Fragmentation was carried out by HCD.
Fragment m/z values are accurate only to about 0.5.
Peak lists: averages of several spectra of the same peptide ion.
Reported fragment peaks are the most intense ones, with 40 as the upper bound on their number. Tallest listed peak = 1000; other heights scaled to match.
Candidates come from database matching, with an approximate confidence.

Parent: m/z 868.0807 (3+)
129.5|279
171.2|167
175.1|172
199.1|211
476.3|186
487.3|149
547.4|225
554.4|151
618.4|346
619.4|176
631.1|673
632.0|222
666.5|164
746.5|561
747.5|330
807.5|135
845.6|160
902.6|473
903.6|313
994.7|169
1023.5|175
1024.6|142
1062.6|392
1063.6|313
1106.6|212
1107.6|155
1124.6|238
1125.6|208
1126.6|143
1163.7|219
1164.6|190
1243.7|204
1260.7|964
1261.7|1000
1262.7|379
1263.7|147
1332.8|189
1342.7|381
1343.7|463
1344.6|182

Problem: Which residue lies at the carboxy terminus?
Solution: The residue is arginine (R).

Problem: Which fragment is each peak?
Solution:
1260.7 y12
631.1 y12(2+)
746.5 y7
902.6 y9
1062.6 y10
1342.7 b12
618.4 y6
747.5 y7 M+1
903.6 y9 M+1
1063.6 y10 M+1
1124.6 b10
547.4 y5
1163.7 y11
1106.6 b10-18
1125.6 b10 M+1
1243.7 a11 or y12-17
1164.6 y11 M+1
476.3 y4
619.4 y6 M+1
1023.5 b9
175.1 y1
666.5 y13(2+)
845.6 y8
1107.6 b10-18 M+1
1024.6 b9 M+1
807.5 b7

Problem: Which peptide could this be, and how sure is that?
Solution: KPMESSFTDTFAPTC[+57.0215]GVQAATLSR
Match confidence: 99%